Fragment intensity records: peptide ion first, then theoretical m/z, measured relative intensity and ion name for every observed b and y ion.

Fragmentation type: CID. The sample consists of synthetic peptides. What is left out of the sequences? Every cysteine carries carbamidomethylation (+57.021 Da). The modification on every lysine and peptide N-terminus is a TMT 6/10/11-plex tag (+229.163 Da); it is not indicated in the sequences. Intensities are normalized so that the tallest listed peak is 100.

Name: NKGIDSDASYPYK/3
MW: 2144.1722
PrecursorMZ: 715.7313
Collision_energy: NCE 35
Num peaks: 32
318.700 7 y3^2
344.213 2 b1
351.239 2 b2^2
376.276 11 y1
379.750 1 b3^2
400.231 2 y4^2
436.292 5 b4^2
493.805 80 b5^2
537.321 3 b6^2
539.339 10 y2
594.835 91 b7^2
630.353 29 b8^2
636.392 100 y3
637.809 20 y9^2
673.869 42 b9^2
694.351 2 y10^2
755.401 48 b10^2
799.455 12 y4
803.927 3 b11^2
871.577 2 b4
885.459 5 b12^2
886.487 13 y5
901.490 3 y12^2
957.524 31 y6
986.604 7 b5
1072.551 1 y7
1159.583 19 y8
1188.662 2 b7
1259.700 2 b8
1274.610 2 y9
1346.732 3 b9
1509.795 3 b10

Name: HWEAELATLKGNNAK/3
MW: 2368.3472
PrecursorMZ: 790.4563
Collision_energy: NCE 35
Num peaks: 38
367.229 24 b1
376.276 36 y1
377.198 11 b4^2
441.719 7 b5^2
447.313 7 y2
498.261 7 b6^2
533.780 4 b7^2
545.343 27 y6^2
553.308 11 b2
561.356 11 y3
584.303 4 b8^2
601.885 16 y7^2
640.845 4 b9^2
652.409 36 y8^2
675.399 16 y4
682.351 42 b3
687.927 22 y9^2
732.420 49 y5
744.469 24 y10^2
753.388 22 b4
808.990 16 y11^2
819.474 42 b10^2
844.509 58 y12^2
847.985 9 b11^2
882.431 29 b5
905.007 13 b12^2
909.030 29 y13^2
962.028 7 b13^2
995.515 18 b6
997.547 27 b14^2
1002.070 100 y14^2
1066.552 13 b7
1089.678 29 y6
1167.600 4 b8
1202.762 7 y7
1280.684 2 b9
1303.810 7 y8
1374.847 2 y9

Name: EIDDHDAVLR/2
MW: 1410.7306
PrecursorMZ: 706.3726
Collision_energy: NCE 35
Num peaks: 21
288.203 2 y2
359.213 19 b1
387.271 2 y3
458.309 100 y4
472.297 12 b2
477.722 13 b6^2
513.240 26 b7^2
562.775 18 b8^2
573.336 5 y5
587.324 76 b3
619.317 5 b9^2
702.351 12 b4
710.394 18 y6
825.421 42 y7
839.410 4 b5
940.448 8 y8
954.437 64 b6
1025.474 4 b7
1053.532 11 y9
1124.542 6 b8
1237.626 13 b9

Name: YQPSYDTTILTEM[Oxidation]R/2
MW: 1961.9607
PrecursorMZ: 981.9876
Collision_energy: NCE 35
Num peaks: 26
322.154 5 y2
393.234 42 b1
521.292 100 b2
552.245 3 y4
618.345 3 b3
629.803 1 y10^2
665.329 7 y5
705.377 11 b4
721.845 2 y12^2
778.413 2 y6
785.875 5 y13^2
868.440 14 b5
879.460 4 y7
983.467 17 b6
1084.515 7 b7
1095.535 8 y9
1185.562 11 b8
1258.598 3 y10
1298.647 21 b9
1345.630 3 y11
1411.731 21 b10
1442.683 64 y12
1512.778 7 b11
1570.742 9 y13
1641.821 23 b12
1788.856 5 b13

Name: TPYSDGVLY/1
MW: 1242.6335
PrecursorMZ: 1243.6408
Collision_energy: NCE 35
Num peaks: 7
591.334 12 b3
678.366 7 b4
793.393 100 b5
850.414 22 b6
913.430 30 y8
949.483 84 b7
1062.567 98 b8

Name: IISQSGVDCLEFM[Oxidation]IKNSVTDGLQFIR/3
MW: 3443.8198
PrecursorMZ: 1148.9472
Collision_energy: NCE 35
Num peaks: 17
456.338 1 b2
733.436 15 y6
914.551 1 b7
949.510 1 y8
1007.553 1 y15^2
1029.578 5 b8
1098.594 1 b15^2
1128.617 100 y17^2
1208.632 2 y18^2
1249.654 2 y11
1315.680 1 y20^2
1344.190 1 y21^2
1356.703 14 b20^2
1431.735 2 b11
1495.252 3 y24^2
1551.794 4 y25^2
1635.861 2 b25^2

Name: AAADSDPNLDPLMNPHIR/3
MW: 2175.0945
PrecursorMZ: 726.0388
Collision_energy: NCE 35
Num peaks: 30
288.203 4 y2
372.244 2 b2
384.203 1 y6^2
425.262 2 y3
443.282 3 b3
489.271 72 y8^2
522.315 27 y4
546.785 7 y9^2
558.308 11 b4
603.327 4 y10^2
636.358 20 y5
645.341 5 b5
660.348 7 y11^2
708.874 70 y12^2
760.367 100 b6
766.388 3 y13^2
767.398 21 y6
809.904 3 y14^2
857.420 2 b7
867.417 1 y15^2
880.482 6 y7
902.936 1 y16^2
944.957 7 b16^2
971.463 18 b8
977.535 65 y8
1001.499 7 b17^2
1084.547 8 b9
1092.562 23 y9
1199.574 36 b10
1205.646 2 y10

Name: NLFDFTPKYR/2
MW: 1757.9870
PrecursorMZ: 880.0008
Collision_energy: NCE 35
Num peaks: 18
338.182 1 y2
344.213 15 b1
457.297 16 b2
520.808 12 y6^2
604.366 11 b3
695.440 1 y3
708.398 2 y9^2
711.413 3 b8^2
719.393 100 b4
792.493 30 y4
893.541 8 y5
967.509 14 b6
1040.609 94 y6
1155.636 19 y7
1302.704 22 y8
1415.788 10 y9
1421.819 2 b8
1584.883 8 b9